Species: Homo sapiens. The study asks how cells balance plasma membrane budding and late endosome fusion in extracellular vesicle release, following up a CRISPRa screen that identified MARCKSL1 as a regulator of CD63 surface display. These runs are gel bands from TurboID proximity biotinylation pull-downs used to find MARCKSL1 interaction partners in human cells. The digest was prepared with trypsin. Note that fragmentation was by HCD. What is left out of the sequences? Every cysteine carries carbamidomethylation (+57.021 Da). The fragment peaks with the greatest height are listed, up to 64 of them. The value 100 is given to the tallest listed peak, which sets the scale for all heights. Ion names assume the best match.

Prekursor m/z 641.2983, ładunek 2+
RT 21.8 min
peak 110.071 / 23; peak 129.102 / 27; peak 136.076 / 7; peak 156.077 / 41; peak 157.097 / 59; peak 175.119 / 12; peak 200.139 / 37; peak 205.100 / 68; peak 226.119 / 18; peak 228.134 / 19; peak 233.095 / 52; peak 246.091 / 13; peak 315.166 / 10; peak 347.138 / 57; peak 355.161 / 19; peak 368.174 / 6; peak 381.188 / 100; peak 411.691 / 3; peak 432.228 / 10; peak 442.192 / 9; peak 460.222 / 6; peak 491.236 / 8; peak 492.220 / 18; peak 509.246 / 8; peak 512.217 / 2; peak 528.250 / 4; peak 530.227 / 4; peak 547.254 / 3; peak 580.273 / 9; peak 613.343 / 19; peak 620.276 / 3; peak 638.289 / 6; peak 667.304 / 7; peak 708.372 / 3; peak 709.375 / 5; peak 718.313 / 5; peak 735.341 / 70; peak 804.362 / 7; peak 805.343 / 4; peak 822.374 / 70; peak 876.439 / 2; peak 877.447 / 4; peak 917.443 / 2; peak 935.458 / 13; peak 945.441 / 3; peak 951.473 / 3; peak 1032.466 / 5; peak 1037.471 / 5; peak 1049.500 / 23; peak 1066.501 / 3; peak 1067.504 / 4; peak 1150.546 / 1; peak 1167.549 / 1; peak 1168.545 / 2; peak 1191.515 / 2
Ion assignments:
  156.077 y1+
  381.188 y3+
  509.246 y4+
  638.289 y5+
  735.341 y6+
  368.174 y6++
  822.374 y7+
  411.691 y7++
  935.458 y8+
  1049.500 y9+
  233.095 b2+
  347.138 b3+
  460.222 b4+
  547.254 b5+
  491.236 y4-H2O+
  492.220 y4-NH3+
  620.276 y5-H2O+
  718.313 y6-NH3+
  804.362 y7-H2O+
  805.343 y7-NH3+
  917.443 y8-H2O+
  1032.466 y9-NH3+
  530.227 b5-NH3+
  205.100 a2+
  432.228 a4+
  200.139 int. NI-CO
  226.119 int. QP
  228.134 int. NI
  246.091 int. MN
  315.166 int. NIS
  355.161 int. PEQ
  442.192 int. SPEQ
  580.273 int. PEQPQ
  110.071 immonium H
Best hit: TMNISPEQPQH 0.99
Modifications: none
Formula: C53H84N16O19S
Theoretical neutral mass: 1280.5819 Da
From protein: SEC23-interacting protein (SEC23IP, Q9Y6Y8)
Taxon: Homo sapiens
Observed mass: 1280.582 Da
Order not shown by the fragments: T1-M2, P9-Q10